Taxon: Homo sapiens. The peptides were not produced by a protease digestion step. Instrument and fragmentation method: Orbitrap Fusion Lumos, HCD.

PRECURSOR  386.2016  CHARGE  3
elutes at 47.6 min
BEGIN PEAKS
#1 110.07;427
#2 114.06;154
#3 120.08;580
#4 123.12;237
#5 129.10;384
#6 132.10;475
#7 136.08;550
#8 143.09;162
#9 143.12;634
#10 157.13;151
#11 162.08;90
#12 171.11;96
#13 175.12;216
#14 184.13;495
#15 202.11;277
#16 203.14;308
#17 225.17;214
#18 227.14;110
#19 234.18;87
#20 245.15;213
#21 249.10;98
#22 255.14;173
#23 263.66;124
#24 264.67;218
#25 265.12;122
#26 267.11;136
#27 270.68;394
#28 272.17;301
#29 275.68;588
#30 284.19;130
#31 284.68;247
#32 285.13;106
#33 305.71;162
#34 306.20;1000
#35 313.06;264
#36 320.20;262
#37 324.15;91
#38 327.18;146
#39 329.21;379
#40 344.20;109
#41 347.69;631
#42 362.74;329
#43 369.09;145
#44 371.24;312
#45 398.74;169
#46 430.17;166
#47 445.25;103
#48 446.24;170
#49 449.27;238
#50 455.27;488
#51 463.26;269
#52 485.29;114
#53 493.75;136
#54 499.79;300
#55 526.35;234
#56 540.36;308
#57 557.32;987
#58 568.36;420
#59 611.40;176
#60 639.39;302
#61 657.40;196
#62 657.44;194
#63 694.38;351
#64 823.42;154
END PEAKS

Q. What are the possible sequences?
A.
1. AVYEHWVPR - 0.99

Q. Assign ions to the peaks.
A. 175.12 (y1) | 272.17 (y2) | 371.24 (y3) | 557.32 (y4) | 694.38 (y5) | 347.69 (y5^2) | 823.42 (y6) | 493.75 (y7^2) | 171.11 (b2) | 255.14 (y2-NH3) | 143.12 (a2) | 430.17 (internal YEH) | 110.07 (Imm-H) | 136.08 (Imm-Y)

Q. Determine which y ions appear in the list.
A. y1, y2, y3, y4, y5, y6 and y7.

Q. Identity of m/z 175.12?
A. Peak m/z 175.12 -> y1: the last residue (R), charge 1+.